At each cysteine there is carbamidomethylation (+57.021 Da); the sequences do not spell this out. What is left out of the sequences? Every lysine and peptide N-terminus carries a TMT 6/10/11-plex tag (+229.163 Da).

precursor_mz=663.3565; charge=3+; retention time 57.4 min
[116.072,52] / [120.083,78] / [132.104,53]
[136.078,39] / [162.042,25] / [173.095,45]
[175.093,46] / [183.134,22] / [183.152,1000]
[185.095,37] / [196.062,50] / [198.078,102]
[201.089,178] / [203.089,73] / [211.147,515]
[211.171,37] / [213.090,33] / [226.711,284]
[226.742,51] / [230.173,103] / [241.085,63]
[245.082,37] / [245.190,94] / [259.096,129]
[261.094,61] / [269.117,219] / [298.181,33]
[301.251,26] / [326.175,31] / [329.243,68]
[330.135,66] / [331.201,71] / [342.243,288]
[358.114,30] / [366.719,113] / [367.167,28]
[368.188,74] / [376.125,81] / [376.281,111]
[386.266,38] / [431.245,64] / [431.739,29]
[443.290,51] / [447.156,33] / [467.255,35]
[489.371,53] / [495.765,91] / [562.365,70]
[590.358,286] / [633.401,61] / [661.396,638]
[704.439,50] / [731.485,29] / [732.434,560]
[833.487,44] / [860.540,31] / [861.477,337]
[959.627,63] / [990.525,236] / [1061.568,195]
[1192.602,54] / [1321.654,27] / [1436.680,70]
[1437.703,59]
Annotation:
132.10	y1 +L
245.19	y2 +I
342.24	y3 +P
329.24	b1 +V
386.27	b2 +G
443.29	b3 +G
590.36	b4 +F
661.40	b5 +A
732.43	b6 +A
861.48	b7 +E
990.53	b8 +E
1061.57	b9 +A
1192.60	b10 +M
1321.65	b11 +E
1436.68	b12 +D
301.25	a1
562.37	a4
633.40	a5
704.44	a6
833.49	a7
173.10	internal-AE-28
175.09	internal-AM-28
183.15	internal-PI-28
185.10	internal-DP-28
201.09	internal-AE
203.09	internal-AM
211.15	internal-PI
213.09	internal-DP
241.09	internal-EE-18
245.08	internal-ED
259.10	internal-EE
261.09	internal-ME
326.18	internal-DPI
330.14	internal-AEE
358.11	internal-MED-18
376.13	internal-MED
447.16	internal-AMED
120.08	imm(F)
230.17	cleaved tag
1437.70	b12 M+1
Possible sequences:
1. VGGFAAEEAMEDPIPIL	99%
Modifications: only the fixed ones
Formula: C87[13C]4H143N18[15N]O28S
Calculated monoisotopic mass: 1987.0175 Da
Bonds covered: 15 of 16
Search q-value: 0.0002
Order not shown by the fragments: P13-I14

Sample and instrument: This sample is of Arabidopsis thaliana origin. Whole 9-day-old seedlings treated 12 h with 5 µg/mL tunicamycin or untreated; urea lysis, TCA precipitation, trypsin digestion, TMT labelling, high-pH reverse-phase fractionation, nanoLC-MS/MS on Q Exactive Plus. Sample conditions: material: whole seedlings. Protease used: trypsin. Fragmented by HCD.